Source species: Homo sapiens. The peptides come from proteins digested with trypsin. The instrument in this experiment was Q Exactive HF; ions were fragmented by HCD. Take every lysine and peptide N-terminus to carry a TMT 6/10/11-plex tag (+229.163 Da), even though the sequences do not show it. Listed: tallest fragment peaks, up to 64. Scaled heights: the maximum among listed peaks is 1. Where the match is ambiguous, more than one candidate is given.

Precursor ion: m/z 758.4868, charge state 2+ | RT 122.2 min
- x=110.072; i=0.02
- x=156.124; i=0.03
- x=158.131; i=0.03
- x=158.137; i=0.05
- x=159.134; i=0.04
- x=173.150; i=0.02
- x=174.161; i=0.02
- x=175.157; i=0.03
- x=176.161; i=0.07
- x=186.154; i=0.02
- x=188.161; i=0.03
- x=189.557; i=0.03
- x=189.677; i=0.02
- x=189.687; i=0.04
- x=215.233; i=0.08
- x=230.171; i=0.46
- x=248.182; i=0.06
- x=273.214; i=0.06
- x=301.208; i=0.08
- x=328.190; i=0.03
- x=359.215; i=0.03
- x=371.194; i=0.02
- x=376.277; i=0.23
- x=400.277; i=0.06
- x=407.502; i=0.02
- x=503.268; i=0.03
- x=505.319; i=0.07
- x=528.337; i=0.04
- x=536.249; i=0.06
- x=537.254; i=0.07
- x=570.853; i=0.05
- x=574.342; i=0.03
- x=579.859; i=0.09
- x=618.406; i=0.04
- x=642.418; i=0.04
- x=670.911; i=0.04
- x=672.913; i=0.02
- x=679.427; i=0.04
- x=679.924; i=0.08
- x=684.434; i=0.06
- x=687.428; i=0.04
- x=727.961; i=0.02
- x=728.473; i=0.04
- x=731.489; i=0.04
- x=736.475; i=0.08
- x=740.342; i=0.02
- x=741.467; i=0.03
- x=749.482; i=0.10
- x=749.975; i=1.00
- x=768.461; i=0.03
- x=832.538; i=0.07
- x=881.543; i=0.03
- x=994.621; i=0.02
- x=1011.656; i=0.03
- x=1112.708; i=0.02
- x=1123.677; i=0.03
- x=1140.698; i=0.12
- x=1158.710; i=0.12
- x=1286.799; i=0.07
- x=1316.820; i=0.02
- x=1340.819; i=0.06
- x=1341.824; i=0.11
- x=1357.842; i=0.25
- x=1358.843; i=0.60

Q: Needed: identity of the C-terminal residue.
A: That is lysine (K).

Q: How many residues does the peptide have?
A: It contains 9 residues.

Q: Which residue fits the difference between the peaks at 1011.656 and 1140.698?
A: Taking the difference yields 129.042, in agreement with glutamate (E), residue mass 129.043.

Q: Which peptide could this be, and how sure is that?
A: AVQRTLLEK (99%)

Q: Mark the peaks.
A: intact tag = 230.171; a(1)+ = 273.214; b(1)+ = 301.208; y(1)+ = 376.277; b(2)+ = 400.277; y(2)+ = 505.319; b(3)+ = 528.337; b(8)++ = 570.853; y(3)+ = 618.406; b(4)+ = 684.434; y(4)+ = 731.489; p-H2O++ = 749.482; p-NH3++ = 749.975; b(5)-NH3+ = 768.461; y(5)+ = 832.538; b(6)-NH3+ = 881.543; b(7)-NH3+ = 994.621; b(7)+ = 1011.656; a(8)+ = 1112.708; b(8)-NH3+ = 1123.677; b(8)+ = 1140.698

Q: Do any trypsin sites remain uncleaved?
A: Number missed: 1, directly after R4.

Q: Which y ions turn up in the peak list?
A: y1, y2, y3, y4 and y5.